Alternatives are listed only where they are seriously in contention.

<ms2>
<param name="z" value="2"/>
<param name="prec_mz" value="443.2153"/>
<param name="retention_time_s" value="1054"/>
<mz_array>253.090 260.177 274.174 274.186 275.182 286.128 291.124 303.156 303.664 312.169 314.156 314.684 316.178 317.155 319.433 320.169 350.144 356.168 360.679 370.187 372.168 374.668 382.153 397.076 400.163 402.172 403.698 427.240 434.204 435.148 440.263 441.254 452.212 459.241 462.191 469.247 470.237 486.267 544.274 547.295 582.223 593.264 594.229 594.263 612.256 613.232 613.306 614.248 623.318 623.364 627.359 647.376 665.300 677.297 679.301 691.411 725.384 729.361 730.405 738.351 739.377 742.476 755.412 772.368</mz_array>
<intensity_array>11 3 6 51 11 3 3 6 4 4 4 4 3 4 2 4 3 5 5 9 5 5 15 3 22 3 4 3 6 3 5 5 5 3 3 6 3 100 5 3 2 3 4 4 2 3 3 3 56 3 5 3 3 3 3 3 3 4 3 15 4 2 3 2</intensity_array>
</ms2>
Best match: FDHDPVR
Conf.: long shot, 30%
Lower-ranked matches: FHDDPVR, long shot, 15%; FHDPDVR, long shot, 5%; something else, toss-up, 50%
Measured neutral mass: 884.416 Da
Marked peaks under the best match:
  274.186 y2
  303.156 y5-H2O++
  312.169 y5++
  350.144 HDP internal
  360.679 y6-H2O++
  372.168 a3
  382.153 b3-H2O
  400.163 b3
  434.204 prec-H2O++
  469.247 y4-NH3
  486.267 y4
  594.229 b5-H2O
  623.318 y5
  738.351 y6

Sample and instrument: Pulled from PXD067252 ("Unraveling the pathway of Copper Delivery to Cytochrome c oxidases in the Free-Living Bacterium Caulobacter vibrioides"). This sample is of Caulobacter vibrioides NA1000 origin. Conditions of this sample: strain: NA1000; material: whole cells. Proteolysis was carried out with trypsin. Acquisition instrument: timsTOF Pro.